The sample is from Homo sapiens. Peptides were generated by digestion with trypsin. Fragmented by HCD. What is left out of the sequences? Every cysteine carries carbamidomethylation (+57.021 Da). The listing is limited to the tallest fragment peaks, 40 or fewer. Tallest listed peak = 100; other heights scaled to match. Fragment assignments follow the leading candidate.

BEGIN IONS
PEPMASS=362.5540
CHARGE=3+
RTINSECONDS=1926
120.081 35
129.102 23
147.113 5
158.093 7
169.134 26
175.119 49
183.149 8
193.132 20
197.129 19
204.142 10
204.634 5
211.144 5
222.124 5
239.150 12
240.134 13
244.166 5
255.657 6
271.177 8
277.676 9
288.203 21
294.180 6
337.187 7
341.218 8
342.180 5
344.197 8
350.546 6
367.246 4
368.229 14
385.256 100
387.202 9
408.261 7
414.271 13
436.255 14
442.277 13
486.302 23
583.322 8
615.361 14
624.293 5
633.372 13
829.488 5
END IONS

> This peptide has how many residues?
A total of 9 residues.

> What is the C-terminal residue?
R, that is, arginine.

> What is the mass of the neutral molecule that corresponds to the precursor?
In daltons, 1084.640, from (m/z − 1.00728) × 3.

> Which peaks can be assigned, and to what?
y1 +R at 175.119, y2 +L at 288.203, y3 +P at 385.256, y3^2 at 193.132, y4 +T at 486.302, y5 +F at 633.372, y7 +PV at 829.488, y1-NH3 at 158.093, y2-NH3 at 271.177, y3-H2O at 367.246, y3-NH3 at 368.229, y5-H2O at 615.361, b2-H2O at 239.150, b2-NH3 at 240.134, b2-H2O^2 at 120.081, b3-NH3 at 337.187, b4-NH3 at 436.255, b5-NH3 at 583.322, internal-PV-CO at 169.134, internal-PL-CO at 183.149, internal-PV at 197.129, internal-PL at 211.144, internal-PVF at 344.197

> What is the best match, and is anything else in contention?
QKPVFTPLR (prob. 0.99)

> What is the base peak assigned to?
The identity of the m/z 385.256 peak is y3: the last 3 residues (PLR), charge 1+.

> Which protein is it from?
Protein maelstrom homolog (MAEL, Q96JY0), residues 75 to 83.

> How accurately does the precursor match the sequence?
Using the theoretical m/z of 362.5537, one obtains an error of +0.8 ppm.

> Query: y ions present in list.
y1, y2, y3, y4, y5 and y7.